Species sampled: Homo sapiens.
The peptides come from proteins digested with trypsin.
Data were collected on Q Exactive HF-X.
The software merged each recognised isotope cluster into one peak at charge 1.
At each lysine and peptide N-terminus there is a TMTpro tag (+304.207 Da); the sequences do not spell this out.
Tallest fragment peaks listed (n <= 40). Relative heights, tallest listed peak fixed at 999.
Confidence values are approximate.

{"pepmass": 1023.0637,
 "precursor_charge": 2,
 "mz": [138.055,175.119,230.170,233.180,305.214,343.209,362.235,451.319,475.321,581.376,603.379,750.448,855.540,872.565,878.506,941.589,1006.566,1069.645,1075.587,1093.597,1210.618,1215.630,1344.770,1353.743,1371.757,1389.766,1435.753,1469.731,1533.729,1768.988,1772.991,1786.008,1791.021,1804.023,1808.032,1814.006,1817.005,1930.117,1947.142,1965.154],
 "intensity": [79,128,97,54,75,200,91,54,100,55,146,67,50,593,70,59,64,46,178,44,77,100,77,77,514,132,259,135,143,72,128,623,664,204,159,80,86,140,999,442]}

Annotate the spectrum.
175.119 [y1+ +R], 343.209 [y3+ +PA], 872.565 [y5+ +PK], 362.235 [b1+ +G], 475.321 [b2+ +L], 603.379 [b3+ +Q], 750.448 [b4+ +F], 878.506 [b5+ +Q], 1006.566 [b6+ +Q], 855.540 [y5-NH3+], 941.589 [y6-H3PO4+], 1069.645 [y7-H3PO4+], 1344.770 [y9-H3PO4+], 1075.587 [b7-H3PO4+], 305.214 [whole tag]

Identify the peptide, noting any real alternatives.
GLQFQQS[+79.9663]PKPAR
Confidence: firm

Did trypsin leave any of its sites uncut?
Zero missed sites.